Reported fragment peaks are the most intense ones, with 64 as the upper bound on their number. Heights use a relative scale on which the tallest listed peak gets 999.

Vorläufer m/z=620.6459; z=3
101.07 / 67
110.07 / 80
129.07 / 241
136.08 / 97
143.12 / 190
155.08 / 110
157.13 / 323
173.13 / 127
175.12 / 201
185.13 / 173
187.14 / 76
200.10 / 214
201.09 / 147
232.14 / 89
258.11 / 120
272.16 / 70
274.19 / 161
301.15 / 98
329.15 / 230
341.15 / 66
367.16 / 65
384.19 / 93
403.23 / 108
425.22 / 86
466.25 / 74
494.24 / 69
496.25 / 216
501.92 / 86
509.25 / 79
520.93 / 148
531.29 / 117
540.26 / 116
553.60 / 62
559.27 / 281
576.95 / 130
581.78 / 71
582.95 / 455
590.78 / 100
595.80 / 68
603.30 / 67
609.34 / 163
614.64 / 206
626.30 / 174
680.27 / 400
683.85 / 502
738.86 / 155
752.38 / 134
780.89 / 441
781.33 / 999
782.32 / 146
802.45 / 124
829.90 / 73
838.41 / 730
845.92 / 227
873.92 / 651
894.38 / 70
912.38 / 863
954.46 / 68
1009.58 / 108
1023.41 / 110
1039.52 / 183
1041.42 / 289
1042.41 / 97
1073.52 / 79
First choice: IADGHHRYETALAYSR (99%)
Modified residues: none; Elemental formula: C81H122N26O25; Share of listed intensity explained: 46%; Protein match: Uncharacterized conserved protein, DUF1015 family (SAMN02745219_02445, A0A1M6IWM8); Precursor neutral mass: 1858.916 Da
Peaks accounted for:
110.07 → immonium H
136.08 → immonium Y
157.13 → a2
175.12 → y1
185.13 → b2
272.16 → a3
425.22 → y3
494.24 → b5
496.25 → y4
520.93 → y13^3
540.26 → b9^2
559.27 → y14^3
581.78 → b10-H2O^2
582.95 → y15^3
590.78 → b10^2
609.34 → y5
614.64 → p-H2O^3
626.30 → b11^2
683.85 → y11^2
752.38 → y12^2
780.89 → y13^2
829.90 → y14-NH3^2
838.41 → y14^2
873.92 → y15^2
1073.52 → y9

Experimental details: Sample from Desulfofundulus sp. TPOSR. Recorded for this sample: strain: TPOSR (DSM 110707); genome: GCF_011393055.1; material: cells; treatment: lactate (20 mM) as electron donor; time: mid-exponential phase. Digestion protease: trypsin. Instrument = Orbitrap Exploris 480; fragmentation = HCD.